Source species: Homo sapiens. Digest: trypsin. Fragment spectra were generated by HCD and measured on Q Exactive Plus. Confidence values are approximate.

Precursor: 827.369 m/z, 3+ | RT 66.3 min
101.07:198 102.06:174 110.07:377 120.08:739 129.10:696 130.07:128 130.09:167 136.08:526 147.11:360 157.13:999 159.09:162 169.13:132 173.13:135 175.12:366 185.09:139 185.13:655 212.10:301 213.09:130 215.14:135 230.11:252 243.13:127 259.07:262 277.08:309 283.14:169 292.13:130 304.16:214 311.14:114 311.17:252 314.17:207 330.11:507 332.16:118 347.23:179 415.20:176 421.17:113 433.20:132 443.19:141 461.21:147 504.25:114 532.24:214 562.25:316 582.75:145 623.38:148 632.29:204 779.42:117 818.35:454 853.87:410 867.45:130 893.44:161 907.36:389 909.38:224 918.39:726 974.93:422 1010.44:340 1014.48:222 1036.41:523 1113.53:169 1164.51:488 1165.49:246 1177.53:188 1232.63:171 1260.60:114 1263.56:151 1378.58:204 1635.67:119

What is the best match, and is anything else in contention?
ALEM[+15.9949]AIEAGAEDVKETEDEEER
Assignment confidence: secure

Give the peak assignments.
157.13 → a2+
918.39 → y16++
185.13 → b2+
1036.41 → y8+
1164.51 → y9+
818.35 → y14++
974.93 → y17++
853.87 → y15++
907.36 → y7+
175.12 → y1+
1010.44 → y18++
562.25 → y4+
277.08 → int. EM[+15.9949]
259.07 → int. EM[+15.9949]-H2O
909.38 → y16-H2O++
532.24 → b5+
304.16 → y2+
314.17 → b3+
632.29 → y10++
1378.58 → y11+
102.06 → imm E
1263.56 → y10+
461.21 → b4+
582.75 → y9++
443.19 → b4-H2O+
215.14 → int. LE-CO
433.20 → y3+
243.13 → int. LE
332.16 → int. M[+15.9949]AI
504.25 → a5+

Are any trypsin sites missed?
Cleavage did not occur after K14; the total is 1.

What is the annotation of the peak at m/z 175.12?
The peak at m/z 175.12 comes from y1+, that is, the last residue (R), charge 1+.